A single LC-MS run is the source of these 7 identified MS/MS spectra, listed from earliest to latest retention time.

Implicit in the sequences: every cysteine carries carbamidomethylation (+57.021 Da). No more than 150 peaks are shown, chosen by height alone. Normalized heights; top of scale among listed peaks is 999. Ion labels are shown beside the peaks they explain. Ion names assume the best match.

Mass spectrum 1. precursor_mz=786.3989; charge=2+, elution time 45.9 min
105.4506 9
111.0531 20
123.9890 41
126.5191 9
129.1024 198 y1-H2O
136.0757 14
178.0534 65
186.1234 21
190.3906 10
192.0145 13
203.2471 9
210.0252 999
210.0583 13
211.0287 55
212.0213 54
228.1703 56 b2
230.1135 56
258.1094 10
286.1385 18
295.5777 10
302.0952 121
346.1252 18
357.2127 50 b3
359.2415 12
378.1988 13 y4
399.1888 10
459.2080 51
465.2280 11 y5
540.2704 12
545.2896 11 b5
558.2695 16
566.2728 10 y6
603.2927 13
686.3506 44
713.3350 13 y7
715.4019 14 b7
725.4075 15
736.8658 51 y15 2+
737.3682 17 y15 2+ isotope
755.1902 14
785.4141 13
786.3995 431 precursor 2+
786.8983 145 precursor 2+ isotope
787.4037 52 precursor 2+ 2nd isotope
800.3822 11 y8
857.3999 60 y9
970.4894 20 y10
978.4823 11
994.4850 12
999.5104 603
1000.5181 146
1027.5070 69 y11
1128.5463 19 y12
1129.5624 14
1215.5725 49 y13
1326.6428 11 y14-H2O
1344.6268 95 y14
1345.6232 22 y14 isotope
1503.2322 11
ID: VKESTGLGSFTSGSSK - 99%
Modifications: none; Formula: C66H110N18O26; Theoretical neutral mass: 1570.7839 Da; Precursor mass error: -0.4 ppm; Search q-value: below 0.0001

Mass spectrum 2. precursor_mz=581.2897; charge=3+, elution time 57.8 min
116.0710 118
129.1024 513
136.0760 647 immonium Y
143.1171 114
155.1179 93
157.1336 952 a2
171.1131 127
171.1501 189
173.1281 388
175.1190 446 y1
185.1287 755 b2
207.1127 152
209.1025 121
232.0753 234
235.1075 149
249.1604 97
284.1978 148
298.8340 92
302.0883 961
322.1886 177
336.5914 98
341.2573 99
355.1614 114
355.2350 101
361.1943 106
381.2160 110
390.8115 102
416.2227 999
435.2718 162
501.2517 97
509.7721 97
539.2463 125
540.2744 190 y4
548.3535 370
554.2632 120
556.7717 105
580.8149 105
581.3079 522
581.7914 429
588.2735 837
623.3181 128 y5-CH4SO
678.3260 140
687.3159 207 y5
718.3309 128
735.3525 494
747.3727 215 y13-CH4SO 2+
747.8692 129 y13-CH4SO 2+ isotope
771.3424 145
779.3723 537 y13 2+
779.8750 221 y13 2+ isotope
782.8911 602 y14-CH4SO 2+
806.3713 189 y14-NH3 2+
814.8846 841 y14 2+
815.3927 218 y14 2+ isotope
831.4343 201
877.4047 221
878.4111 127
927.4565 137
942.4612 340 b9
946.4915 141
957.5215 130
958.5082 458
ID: IAGDRLNSDIM(ox)TYTR - 90%
Modifications: oxidation on M11; Formula: C72H120N22O26S; Theoretical neutral mass: 1740.8465 Da; Precursor mass error: +0.5 ppm; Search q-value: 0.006

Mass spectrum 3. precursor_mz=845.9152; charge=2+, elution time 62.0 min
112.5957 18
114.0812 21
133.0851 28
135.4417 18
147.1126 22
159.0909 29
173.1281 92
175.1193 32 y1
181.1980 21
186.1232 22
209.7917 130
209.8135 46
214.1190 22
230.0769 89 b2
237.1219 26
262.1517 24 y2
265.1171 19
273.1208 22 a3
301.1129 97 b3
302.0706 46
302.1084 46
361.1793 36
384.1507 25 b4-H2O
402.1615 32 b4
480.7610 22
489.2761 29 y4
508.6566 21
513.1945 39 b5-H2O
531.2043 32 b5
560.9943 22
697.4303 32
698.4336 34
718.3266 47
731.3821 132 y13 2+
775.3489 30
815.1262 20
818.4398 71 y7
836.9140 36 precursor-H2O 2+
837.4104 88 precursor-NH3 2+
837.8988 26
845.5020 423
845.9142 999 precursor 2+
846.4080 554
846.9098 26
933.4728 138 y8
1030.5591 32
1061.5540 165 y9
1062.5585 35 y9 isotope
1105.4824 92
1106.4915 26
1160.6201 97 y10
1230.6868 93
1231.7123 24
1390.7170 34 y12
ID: NDATEVKDSLEQVSR - 99%
Modifications: none; Formula: C68H115N21O29; Theoretical neutral mass: 1689.8170 Da; Precursor mass error: -0.7 ppm; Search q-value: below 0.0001

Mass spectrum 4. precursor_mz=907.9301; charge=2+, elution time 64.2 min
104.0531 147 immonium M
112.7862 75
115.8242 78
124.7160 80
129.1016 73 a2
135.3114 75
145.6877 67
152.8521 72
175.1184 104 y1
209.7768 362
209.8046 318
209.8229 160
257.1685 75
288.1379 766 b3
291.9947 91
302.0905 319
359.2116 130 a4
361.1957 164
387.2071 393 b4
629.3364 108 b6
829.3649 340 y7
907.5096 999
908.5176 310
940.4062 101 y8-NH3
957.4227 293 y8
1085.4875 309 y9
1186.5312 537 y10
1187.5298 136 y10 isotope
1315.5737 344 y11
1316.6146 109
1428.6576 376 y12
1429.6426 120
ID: GVMVLETQQSSDTTYR - 99%
Modifications: none; Formula: C75H123N21O29S; Theoretical neutral mass: 1813.8516 Da; Precursor mass error: -3.3 ppm; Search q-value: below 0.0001

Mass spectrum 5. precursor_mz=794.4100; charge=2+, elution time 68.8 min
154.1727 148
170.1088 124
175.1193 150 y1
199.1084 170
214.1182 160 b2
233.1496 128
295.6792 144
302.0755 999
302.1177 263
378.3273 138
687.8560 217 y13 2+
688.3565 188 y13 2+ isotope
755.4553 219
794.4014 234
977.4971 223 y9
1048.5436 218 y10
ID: VNPTQAEALTM(ox)AAVR - 90%
Modifications: oxidation on M11; Formula: C66H114N20O23S; Theoretical neutral mass: 1586.8086 Da; Precursor mass error: -2.0 ppm

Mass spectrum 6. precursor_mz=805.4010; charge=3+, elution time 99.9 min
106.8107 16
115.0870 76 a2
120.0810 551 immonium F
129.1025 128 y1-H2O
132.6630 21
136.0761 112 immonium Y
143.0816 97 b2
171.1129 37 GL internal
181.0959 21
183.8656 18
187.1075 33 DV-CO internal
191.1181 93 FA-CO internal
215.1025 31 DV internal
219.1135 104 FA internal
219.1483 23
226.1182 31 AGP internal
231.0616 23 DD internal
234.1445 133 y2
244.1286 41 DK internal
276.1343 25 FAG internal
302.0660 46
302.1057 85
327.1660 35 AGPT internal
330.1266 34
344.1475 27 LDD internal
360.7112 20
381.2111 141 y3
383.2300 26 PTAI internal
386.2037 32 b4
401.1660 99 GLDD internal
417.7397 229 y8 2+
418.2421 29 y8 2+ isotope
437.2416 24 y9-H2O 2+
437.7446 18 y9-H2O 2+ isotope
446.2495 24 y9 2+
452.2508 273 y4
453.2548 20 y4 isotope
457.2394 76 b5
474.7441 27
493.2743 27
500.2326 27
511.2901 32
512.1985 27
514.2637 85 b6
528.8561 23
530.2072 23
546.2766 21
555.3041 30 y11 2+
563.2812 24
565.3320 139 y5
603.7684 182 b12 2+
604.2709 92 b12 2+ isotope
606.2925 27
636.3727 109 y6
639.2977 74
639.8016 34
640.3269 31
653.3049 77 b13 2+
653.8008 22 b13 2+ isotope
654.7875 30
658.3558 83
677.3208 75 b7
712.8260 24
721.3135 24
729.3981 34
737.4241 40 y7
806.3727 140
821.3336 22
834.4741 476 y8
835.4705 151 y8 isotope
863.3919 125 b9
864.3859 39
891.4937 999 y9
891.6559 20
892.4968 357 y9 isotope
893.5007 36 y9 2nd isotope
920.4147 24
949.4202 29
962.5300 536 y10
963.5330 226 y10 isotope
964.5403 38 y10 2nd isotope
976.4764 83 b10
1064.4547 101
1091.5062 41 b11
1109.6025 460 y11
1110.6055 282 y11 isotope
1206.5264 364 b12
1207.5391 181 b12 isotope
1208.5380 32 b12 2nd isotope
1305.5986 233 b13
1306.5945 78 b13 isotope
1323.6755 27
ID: AADKAGYEGLDDVFAGPTAIAFSK - 99%
Modifications: none; Formula: C109H164N26O36; Theoretical neutral mass: 2413.1802 Da; Precursor mass error: +0.4 ppm; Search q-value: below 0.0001

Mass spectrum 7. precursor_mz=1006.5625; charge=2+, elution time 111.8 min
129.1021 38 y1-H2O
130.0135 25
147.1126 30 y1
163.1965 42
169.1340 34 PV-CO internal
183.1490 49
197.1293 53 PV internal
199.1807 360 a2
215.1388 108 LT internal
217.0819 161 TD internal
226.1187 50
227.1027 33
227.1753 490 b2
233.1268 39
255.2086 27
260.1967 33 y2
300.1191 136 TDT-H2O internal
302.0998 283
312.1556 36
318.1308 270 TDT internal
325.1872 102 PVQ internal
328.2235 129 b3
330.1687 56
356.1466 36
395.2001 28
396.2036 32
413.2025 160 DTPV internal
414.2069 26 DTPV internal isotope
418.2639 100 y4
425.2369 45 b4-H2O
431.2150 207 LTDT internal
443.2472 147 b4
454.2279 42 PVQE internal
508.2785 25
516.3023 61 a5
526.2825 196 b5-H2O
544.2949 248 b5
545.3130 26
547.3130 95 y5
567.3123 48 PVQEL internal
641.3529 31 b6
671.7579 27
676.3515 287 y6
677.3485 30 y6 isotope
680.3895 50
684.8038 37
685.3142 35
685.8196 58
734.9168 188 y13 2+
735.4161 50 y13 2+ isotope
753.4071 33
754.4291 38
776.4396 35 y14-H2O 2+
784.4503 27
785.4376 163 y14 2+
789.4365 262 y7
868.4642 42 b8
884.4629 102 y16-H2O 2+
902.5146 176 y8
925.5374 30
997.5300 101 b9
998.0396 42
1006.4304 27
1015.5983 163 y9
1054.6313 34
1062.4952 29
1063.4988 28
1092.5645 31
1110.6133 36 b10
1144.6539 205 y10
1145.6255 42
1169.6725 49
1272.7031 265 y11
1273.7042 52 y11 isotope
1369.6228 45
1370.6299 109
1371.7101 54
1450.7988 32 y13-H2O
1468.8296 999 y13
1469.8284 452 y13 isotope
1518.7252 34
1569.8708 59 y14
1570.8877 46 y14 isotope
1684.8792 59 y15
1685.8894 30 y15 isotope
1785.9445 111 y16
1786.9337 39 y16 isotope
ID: ILTDTPVQELLIEEGTIK - 99%
Modifications: none; Formula: C90H154N20O31; Theoretical neutral mass: 2011.1089 Da; Precursor mass error: +0.8 ppm; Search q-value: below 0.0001

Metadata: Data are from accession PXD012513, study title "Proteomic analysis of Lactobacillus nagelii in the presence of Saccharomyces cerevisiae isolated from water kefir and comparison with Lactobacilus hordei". Cultures TCA-precipitated, acetone washed, urea lysis with glass-bead disruption, DTT reduction, chloroacetamide alkylation, trypsin digestion, C18 desalting; nanoLC C18 120 min gradient on Q Exactive HF, data-dependent HCD, label-free. Sample conditions: organism: Liquorilactobacillus hordei; strain: TMW 1.1822; material: whole culture cells; treatment: none (single culture); time: 10 hour; medium: water kefir medium. The digestion used trypsin. The peptide ions were fragmented by HCD; the mass spectrometer was Q Exactive HF.